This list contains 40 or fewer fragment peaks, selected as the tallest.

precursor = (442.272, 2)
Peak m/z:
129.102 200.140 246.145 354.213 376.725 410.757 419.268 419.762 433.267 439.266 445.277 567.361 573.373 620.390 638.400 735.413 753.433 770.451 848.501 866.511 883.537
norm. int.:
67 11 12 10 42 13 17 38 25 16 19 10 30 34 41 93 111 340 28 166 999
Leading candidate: [-17.0265]-QAKKKANL
ID confidence: almost certain
Theoretical neutral mass: 882.5287 Da | Bond coverage: 5 of 7 | Protein match: 26S proteasome regulatory subunit 6A (PSMC3, P17980) | Protein positions: 428-435 | Taxon: Homo sapiens | Neutral mass: 882.529 Da | Residues the ladder does not order: Q1-K3
Peak labels:
mz,ion
246.145,y2
376.725,b7(2+)
433.267,precursor-18(2+)
439.266,b4
445.277,y4
567.361,b5
573.373,y5
620.390,b6-18
638.400,b6
735.413,b7-17
883.537,precursor

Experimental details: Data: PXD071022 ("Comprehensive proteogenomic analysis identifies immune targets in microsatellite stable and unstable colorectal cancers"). organism=Homo sapiens. Sample conditions: material: primary tumor tissue (colon); clinical group: colorectal adenocarcinoma; extract: HLA class I peptides (W6/32 immunoprecipitation). Digestion: none; peptides measured without protease treatment. Which instrument? Orbitrap Ascend.